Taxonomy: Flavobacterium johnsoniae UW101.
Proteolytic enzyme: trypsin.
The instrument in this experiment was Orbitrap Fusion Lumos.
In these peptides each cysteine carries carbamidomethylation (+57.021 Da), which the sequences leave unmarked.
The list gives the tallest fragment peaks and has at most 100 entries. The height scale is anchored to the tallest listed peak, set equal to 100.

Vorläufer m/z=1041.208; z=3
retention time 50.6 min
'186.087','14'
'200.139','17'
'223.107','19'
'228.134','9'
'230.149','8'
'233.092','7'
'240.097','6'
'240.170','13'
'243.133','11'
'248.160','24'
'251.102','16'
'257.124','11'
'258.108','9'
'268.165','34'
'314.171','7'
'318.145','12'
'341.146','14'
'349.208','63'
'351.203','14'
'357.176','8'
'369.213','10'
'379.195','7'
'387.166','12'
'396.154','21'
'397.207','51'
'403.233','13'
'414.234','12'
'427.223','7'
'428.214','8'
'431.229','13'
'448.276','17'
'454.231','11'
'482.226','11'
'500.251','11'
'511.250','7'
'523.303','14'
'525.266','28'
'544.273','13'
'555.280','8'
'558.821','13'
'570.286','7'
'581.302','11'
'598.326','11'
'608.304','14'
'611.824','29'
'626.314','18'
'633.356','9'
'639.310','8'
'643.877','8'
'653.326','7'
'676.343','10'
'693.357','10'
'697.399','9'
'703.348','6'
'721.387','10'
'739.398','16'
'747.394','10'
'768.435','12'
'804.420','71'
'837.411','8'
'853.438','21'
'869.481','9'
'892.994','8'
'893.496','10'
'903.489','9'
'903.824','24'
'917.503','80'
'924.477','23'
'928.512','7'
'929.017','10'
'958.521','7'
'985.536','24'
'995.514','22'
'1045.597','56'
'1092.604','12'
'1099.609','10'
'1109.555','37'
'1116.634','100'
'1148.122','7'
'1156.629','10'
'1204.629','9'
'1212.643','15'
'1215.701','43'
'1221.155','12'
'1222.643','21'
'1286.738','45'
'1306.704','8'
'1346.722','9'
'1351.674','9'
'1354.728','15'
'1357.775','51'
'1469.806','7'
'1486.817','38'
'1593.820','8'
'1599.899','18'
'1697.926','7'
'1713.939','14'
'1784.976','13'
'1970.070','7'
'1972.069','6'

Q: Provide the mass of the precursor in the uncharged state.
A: It is 3120.602 Da, since (m/z − 1.00728) × 3 gives that value.

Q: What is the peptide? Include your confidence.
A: YSYPGIEQTLNAANLEAAVAKLGNNAVTTK - 99%

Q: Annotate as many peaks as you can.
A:
186.087: int(NA)
200.139: int(AK)
223.107: a2
228.134: int(LN)
230.149: y2-H2O
233.092: b2-H2O
240.097: int(EQ-H2O)
243.133: int(IE)
248.160: y2
251.102: b2
257.124: int(NAA)
258.108: int(EQ)
268.165: int(PGI)
314.171: int(LEA)
318.145: int(YPG)
349.208: y3
357.176: int(NLE)
396.154: b3-H2O
397.207: int(PGIE)
428.214: int(GIEQ)
431.229: int(YPGI)
448.276: y4
523.303: y10^2
525.266: int(PGIEQ)
558.821: y11^2
626.314: int(PGIEQT)
633.356: y6
643.877: y13^2
747.394: y7
804.420: y8
892.994: y18^2
893.496: y18^2 13C
903.489: y27^3
903.824: y27^3 13C
917.503: y9
928.512: y19^2
929.017: y19^2 13C
985.536: y20^2
1045.597: y10
1092.604: y22^2
1099.609: y11-NH3
1116.634: y11
1148.122: y23-NH3^2
1156.629: y23^2
1212.643: y24-NH3^2
1215.701: y12
1221.155: y24^2
1286.738: y13
1354.728: y27^2
1357.775: y14
1486.817: y15
1599.899: y16
1713.939: y17
1784.976: y18
1970.070: y20